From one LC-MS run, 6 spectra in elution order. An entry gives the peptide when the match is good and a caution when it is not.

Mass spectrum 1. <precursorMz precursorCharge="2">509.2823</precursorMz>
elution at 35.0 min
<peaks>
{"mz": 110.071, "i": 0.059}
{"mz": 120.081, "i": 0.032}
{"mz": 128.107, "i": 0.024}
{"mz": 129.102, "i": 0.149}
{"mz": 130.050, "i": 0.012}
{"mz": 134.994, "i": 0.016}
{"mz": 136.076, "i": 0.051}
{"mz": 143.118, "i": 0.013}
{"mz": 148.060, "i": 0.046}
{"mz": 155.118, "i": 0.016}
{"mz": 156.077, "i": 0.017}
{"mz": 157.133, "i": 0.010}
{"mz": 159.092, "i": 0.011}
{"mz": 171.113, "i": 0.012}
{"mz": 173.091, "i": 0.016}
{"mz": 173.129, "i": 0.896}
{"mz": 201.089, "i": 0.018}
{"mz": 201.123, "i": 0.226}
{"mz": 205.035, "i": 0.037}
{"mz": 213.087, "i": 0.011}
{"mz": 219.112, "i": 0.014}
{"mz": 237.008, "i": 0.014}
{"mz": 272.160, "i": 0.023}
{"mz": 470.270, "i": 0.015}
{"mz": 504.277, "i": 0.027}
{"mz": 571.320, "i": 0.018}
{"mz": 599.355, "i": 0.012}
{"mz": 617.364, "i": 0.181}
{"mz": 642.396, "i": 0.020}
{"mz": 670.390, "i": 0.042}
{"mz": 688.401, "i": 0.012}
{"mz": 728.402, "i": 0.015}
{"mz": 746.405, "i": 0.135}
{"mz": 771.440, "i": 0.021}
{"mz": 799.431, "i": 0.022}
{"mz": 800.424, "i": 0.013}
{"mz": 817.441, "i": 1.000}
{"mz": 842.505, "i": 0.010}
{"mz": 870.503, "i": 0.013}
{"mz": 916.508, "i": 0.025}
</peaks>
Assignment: TVAELRTVE
How sure: near certain, 99%
Not ruled out: n/a
Cleavages seen: 8 of 8
Protein match: Proteasome activator complex subunit 3 (PSME3, P61289)
Assignments:
130.050 y1-H2O
143.118 VA-CO internal
148.060 y1
171.113 VA internal
173.129 a2
201.123 b2
272.160 b3
470.270 AELR internal
504.277 y4
599.355 y5-H2O
617.364 y5
642.396 a6
670.390 b6
746.405 y6
771.440 b7
799.431 y7-H2O
817.441 y7
842.505 a8
870.503 b8
916.508 y8

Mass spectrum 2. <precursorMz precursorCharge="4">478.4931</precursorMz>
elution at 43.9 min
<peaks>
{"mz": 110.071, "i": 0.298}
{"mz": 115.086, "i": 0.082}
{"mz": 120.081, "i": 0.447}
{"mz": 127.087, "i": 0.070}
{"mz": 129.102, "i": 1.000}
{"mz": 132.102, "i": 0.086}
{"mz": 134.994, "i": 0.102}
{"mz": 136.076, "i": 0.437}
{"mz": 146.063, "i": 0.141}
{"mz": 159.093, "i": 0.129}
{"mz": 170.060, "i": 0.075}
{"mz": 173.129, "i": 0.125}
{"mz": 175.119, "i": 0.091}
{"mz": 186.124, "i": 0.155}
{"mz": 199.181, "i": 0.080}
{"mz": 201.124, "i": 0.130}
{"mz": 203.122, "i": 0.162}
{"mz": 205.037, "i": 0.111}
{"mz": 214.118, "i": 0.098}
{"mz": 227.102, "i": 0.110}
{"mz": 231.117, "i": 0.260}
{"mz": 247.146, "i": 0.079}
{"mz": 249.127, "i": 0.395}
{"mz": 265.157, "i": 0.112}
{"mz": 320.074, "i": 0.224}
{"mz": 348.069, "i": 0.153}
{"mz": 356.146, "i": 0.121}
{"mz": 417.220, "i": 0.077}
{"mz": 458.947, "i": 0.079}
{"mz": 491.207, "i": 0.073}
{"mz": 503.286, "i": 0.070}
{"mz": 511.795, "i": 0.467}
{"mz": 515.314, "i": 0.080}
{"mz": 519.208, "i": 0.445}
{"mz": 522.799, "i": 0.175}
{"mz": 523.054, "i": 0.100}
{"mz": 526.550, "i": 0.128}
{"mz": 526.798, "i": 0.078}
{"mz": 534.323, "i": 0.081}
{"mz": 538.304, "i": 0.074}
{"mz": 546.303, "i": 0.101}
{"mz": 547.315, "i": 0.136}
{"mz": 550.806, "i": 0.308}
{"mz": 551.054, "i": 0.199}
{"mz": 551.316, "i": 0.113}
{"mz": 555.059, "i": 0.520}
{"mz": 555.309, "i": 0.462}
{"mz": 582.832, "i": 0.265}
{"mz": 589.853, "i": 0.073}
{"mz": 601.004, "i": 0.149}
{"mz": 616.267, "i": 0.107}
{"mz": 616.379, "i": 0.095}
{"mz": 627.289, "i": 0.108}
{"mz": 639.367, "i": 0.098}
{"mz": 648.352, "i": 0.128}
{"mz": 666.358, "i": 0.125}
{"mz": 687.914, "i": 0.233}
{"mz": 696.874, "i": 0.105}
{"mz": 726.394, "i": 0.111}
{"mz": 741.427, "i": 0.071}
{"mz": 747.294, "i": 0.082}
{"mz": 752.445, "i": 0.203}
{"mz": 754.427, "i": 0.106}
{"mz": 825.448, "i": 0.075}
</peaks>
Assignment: PEEYPMAAPKVRFM[Oxidation]TK
How sure: very likely, 90%
Not ruled out: n/a
Cleavages seen: 7 of 15
Protein match: Ubiquitin-conjugating enzyme E2 N (UBE2N, P61088)
Assignments:
120.081 imm F
129.102 y1-H2O
136.076 imm Y
227.102 b2
356.146 b3
503.286 y8-NH3++
511.795 y8++
515.314 y9-CH4SO++
519.208 b4
538.304 y9-H2O++
547.315 y9++
582.832 y10++
616.267 b5
648.352 y11++
696.874 y12++
747.294 b6

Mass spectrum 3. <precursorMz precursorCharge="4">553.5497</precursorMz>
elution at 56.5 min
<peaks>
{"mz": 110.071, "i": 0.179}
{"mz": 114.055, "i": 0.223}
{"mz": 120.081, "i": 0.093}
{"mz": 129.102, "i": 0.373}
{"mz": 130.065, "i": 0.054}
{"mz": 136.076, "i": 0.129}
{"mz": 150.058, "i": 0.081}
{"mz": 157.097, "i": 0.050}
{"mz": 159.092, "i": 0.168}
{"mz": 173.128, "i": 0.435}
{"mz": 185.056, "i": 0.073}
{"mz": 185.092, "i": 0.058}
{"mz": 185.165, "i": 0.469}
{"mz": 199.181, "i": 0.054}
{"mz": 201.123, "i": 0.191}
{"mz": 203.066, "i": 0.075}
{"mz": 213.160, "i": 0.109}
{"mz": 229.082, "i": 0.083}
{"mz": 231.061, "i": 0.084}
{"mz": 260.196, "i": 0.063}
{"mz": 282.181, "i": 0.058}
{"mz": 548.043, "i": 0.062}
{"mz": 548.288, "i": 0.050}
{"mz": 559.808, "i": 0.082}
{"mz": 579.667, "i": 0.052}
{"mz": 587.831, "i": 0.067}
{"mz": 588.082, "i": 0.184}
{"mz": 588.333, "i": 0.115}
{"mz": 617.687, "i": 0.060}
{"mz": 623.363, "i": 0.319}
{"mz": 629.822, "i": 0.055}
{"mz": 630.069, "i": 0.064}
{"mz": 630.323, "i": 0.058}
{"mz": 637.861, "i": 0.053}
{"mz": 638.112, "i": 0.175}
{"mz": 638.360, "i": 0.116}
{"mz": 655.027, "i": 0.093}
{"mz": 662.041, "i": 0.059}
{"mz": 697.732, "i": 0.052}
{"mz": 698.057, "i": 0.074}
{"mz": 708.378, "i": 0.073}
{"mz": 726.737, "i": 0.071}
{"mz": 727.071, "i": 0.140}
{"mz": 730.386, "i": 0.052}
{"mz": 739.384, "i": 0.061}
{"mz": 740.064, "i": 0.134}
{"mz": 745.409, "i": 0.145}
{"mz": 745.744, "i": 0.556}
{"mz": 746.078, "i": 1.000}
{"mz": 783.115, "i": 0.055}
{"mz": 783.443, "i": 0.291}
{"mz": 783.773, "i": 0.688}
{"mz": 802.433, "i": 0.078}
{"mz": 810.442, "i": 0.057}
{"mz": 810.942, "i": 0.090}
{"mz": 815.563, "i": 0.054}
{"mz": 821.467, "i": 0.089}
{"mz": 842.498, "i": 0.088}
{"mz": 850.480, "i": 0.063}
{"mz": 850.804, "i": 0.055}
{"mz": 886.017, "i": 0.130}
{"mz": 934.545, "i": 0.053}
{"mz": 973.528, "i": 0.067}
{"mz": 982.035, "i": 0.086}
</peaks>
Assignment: [Acetyl]-ADDPSAADRNVEIWKIKKL
How sure: very likely, 90%
Not ruled out: n/a
Cleavages seen: 6 of 18
Protein match: Eukaryotic peptide chain release factor subunit 1 (ETF1, P62495)
Assignments:
114.055 b1
159.092 imm W
229.082 b2
260.196 y2
623.363 y16+++
842.498 y14++
886.017 y15++
934.545 y16++

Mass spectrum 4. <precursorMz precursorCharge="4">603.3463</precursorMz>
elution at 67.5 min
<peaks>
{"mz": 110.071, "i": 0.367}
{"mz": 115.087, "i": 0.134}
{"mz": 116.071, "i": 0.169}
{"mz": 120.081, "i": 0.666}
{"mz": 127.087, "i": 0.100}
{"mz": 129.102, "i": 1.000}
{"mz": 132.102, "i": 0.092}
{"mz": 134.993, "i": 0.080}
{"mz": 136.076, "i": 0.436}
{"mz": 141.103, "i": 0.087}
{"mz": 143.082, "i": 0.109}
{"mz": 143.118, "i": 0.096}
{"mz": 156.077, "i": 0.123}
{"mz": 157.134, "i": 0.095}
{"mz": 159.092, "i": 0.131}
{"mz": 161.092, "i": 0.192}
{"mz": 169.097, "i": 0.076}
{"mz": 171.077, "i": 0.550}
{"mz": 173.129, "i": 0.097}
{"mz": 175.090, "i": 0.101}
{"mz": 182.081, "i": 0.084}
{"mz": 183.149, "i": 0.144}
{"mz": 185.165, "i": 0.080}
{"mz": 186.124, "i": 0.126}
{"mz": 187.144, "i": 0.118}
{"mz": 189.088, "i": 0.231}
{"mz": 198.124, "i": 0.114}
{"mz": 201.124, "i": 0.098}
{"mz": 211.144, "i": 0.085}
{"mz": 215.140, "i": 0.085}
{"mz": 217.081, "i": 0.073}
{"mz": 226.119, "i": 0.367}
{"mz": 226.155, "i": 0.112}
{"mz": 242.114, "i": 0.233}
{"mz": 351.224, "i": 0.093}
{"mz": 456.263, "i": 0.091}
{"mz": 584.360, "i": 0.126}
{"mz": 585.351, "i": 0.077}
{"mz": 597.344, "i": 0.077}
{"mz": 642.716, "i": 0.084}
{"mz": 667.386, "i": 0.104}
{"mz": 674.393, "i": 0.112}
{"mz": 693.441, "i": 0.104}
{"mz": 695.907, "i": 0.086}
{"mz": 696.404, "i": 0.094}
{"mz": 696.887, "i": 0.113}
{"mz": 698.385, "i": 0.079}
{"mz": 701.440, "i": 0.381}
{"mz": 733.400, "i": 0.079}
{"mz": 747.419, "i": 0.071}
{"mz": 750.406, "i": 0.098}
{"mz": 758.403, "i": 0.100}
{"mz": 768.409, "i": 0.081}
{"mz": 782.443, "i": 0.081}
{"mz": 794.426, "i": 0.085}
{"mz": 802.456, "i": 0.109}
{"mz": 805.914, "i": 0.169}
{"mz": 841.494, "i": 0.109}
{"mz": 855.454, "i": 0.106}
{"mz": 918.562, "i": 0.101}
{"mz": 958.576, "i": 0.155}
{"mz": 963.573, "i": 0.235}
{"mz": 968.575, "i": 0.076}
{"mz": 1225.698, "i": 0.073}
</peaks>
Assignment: STAPQPIRNIVFQSAVPKVMKV
How sure: toss-up, 60%
Not ruled out: n/a
Assignments:
120.081 imm F
161.092 a2
171.077 b2-H2O
189.088 b2
242.114 b3-H2O
351.224 y6++
456.263 PKVM internal
584.360 PKVMK internal
642.716 y17+++
693.441 PIRNIV internal
701.440 y6
958.576 y9
963.573 y17++

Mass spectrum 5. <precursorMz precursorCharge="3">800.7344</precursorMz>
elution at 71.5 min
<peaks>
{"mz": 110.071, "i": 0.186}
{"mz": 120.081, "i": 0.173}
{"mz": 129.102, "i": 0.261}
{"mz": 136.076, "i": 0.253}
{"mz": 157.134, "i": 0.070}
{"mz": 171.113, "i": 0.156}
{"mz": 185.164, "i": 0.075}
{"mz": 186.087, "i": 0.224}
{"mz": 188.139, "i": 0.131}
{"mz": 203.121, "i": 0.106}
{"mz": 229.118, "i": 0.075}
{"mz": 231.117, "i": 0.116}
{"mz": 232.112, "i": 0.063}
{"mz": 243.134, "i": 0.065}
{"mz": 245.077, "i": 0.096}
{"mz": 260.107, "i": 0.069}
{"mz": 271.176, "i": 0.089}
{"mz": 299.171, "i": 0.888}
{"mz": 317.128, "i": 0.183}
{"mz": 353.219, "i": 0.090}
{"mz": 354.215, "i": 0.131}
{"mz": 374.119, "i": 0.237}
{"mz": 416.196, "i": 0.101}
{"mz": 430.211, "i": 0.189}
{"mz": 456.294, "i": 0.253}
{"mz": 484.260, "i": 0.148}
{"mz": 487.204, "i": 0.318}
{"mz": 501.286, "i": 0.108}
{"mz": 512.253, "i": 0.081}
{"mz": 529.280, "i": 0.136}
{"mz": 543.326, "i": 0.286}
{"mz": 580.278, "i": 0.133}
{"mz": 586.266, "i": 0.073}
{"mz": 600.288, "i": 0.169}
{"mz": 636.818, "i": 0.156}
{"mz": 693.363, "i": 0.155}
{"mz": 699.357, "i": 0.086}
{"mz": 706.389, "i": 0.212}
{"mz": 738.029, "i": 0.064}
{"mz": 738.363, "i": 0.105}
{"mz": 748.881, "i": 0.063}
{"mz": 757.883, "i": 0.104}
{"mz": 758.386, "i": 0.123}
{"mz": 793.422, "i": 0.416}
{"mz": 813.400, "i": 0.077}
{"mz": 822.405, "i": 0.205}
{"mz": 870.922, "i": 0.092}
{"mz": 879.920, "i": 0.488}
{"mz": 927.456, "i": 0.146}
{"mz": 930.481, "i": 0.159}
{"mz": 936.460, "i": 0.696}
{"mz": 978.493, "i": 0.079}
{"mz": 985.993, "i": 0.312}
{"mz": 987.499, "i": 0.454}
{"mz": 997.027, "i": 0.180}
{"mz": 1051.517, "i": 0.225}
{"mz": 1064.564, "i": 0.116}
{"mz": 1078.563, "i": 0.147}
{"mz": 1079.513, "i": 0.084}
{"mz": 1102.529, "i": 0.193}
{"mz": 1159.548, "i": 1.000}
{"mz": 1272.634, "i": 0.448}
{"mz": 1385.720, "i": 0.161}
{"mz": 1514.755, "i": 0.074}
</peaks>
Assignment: LGQMVIDEELLGDGHSYSPRAI
How sure: near certain, 99%
Not ruled out: n/a
Cleavages seen: 17 of 21
Protein match: Proteasome subunit beta type-4 (PSMB4, P28070)
Assignments:
110.071 imm H
136.076 imm Y
171.113 b2
186.087 GQ internal
203.121 MV-CO internal
229.118 ID internal
231.117 MV internal
232.112 QM-CO internal
243.134 EL internal
245.077 DE internal
260.107 QM internal
271.176 a3
299.171 b3
317.128 GQM internal
374.119 DEE internal
416.196 GQMV internal
430.211 b4
456.294 y4
487.204 IDEE internal
501.286 a5
512.253 b5-NH3
529.280 b5
543.326 y5
580.278 y11++
636.818 y12++
693.363 y13++
706.389 y6
748.881 y14-H2O++
757.883 y14++
758.386 y14++ 13C
793.422 y7
813.400 y15-H2O++
822.405 y15++
879.920 y16++
927.456 y17-H2O++
930.481 y8
936.460 y17++
985.993 y18++
987.499 y9
1051.517 y19++
1102.529 y10
1159.548 y11
1272.634 y12
1385.720 y13
1514.755 y14

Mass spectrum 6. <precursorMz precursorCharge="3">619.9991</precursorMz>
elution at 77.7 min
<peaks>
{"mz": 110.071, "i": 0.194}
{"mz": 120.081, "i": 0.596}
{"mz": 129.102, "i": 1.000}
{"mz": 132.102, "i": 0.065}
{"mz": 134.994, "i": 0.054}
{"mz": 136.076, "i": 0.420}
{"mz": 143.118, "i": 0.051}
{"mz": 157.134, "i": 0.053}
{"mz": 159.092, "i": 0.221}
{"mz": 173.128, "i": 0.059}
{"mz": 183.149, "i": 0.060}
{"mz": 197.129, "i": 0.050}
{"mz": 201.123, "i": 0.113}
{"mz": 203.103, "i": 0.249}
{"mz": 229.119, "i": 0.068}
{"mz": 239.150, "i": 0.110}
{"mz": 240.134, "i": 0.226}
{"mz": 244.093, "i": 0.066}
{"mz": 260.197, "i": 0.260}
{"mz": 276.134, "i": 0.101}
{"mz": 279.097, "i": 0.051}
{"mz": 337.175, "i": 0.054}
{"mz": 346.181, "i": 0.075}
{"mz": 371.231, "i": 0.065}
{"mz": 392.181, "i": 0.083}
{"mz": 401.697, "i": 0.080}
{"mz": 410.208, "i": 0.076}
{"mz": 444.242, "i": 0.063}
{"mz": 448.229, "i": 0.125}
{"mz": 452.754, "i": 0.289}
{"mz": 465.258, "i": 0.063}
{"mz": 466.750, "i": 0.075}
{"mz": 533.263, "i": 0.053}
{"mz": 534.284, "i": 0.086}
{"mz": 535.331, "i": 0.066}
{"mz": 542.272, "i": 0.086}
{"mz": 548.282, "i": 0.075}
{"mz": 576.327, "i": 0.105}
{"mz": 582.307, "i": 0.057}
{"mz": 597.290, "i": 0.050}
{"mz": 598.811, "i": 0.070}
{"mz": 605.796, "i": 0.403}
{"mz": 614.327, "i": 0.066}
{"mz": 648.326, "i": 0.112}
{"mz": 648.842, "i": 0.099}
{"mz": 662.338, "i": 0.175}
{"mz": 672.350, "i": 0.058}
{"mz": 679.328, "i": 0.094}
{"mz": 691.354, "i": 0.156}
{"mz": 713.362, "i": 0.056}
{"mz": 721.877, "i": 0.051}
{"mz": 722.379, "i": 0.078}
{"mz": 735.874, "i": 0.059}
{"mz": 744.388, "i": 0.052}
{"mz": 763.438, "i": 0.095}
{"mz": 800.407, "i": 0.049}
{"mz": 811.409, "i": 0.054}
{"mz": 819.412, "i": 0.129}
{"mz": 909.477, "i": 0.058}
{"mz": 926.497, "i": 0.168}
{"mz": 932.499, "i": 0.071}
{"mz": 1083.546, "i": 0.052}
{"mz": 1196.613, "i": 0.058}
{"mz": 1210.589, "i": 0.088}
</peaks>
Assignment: SRGFKDQIYDIFQKL
How sure: near certain, 99%
Not ruled out: n/a
Cleavages seen: 11 of 14
Protein match: Eukaryotic initiation factor 4A-I (EIF4A1, P60842)
Assignments:
120.081 imm F
132.102 y1
136.076 imm Y
201.123 DI-CO internal
229.119 DI internal
244.093 DQ internal
260.197 y2
276.134 FQ internal
279.097 YD internal
337.175 b6-H2O++
346.181 b6++
371.231 y3-NH3
392.181 IYD internal
401.697 b7-NH3++
410.208 b7++
448.229 b4
466.750 b8++
535.331 y4
548.282 b9++
576.327 b5
597.290 b10-NH3++
605.796 b10++
614.327 prec-NH3+++
662.338 b11++
691.354 b6
735.874 b12++
763.438 y6
819.412 b7
909.477 y7-NH3
926.497 y7
932.499 b8
1210.589 b10

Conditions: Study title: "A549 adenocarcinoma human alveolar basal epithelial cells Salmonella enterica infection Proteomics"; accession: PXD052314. Species in the dataset: Escherichia coli and Homo sapiens. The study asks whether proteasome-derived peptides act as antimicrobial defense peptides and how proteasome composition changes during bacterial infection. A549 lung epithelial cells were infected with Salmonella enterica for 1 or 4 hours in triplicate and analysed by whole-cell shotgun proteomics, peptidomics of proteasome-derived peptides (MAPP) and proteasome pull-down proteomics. Recorded for this sample: strain: A549; material: cells. The experiment did not involve protease digestion of the sample. MS2 spectra: HCD, acquired on Orbitrap Exploris 480.